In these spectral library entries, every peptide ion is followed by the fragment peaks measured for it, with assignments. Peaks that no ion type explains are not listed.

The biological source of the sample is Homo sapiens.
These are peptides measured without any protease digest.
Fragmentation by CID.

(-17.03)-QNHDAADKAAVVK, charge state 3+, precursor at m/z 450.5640
m/z=147.113 | h=31 | assignment=y1
m/z=299.701 | h=31 | assignment=y6-NH3^2
m/z=308.212 | h=67 | assignment=y6^2
m/z=375.542 | h=35 | assignment=y11^3
m/z=416.287 | h=51 | assignment=y4
m/z=436.765 | h=82 | assignment=y9^2
m/z=444.565 | h=83 | assignment=p-H2O^3
m/z=444.889 | h=89 | assignment=p-NH3^3
m/z=478.163 | h=52 | assignment=b4
m/z=487.324 | h=75 | assignment=y5
m/z=503.224 | h=22 | assignment=b10^2
m/z=552.754 | h=37 | assignment=b11^2
m/z=602.291 | h=40 | assignment=b12^2
m/z=620.240 | h=59 | assignment=b6
m/z=735.270 | h=100 | assignment=b7
ID confidence: near certain, 99%